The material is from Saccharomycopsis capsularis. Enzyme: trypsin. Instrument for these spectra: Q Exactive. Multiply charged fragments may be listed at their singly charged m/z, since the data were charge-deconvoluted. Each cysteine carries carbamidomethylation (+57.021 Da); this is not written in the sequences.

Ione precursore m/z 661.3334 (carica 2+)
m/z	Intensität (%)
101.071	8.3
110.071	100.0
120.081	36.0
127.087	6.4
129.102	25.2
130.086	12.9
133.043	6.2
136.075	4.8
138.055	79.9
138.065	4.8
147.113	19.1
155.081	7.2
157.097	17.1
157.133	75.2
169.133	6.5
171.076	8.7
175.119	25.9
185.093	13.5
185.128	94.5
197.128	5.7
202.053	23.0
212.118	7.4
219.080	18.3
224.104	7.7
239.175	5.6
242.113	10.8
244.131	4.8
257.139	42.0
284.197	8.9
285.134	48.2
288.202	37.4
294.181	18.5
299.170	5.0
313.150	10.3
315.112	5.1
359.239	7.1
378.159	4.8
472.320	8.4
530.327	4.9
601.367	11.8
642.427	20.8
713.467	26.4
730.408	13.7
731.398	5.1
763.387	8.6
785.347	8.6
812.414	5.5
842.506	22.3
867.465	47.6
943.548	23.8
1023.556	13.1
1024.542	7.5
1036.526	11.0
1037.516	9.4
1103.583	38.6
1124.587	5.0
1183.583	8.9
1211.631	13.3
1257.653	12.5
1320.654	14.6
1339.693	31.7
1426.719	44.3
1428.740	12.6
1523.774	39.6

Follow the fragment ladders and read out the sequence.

The precursor sits at m/z 661.3334 with charge 2+, so the neutral mass is 1320.652 Da.

Take water plus a proton (19.018) as the start and read the y series from the C-terminus:
y1 175.119: +156.101 = R
y2 288.202: +113.083 = L/I
y3 359.239: +71.037 = A
y4 472.320: +113.081 = L/I
y6 642.427: +170.107 = a gap, perhaps A + V, or G + L/I
y7 713.467: +71.040 = A
y8 842.506: +129.039 = E
y9 943.548: +101.042 = T
y10 1103.583: +160.035 = C(+57.02)
Final y -> MH+: 218.08 = a gap, perhaps A + M(+15.99), or M + S

That gives [218.08 Da]CTEA[170.107 Da]LALR; these steps do not settle the rest. L is written for L/I.

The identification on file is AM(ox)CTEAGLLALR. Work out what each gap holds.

The gap of 218.08 is AM(ox), calculated 218.073.
The gap of 170.107 is GL, calculated 170.106.
Its calculated mass is 1320.653 Da, and the precursor gives 1320.652.

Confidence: 0.99
Peaks accounted for: 133.043 imm C(cam) | 155.081 b2-CH4SO | 175.119 y1 | 219.080 b2 | 288.202 y2 | 315.112 b3-CH4SO | 359.239 y3 | 472.320 y4 | 642.427 y6 | 713.467 y7 | 842.506 y8 | 943.548 y9 | 1103.583 y10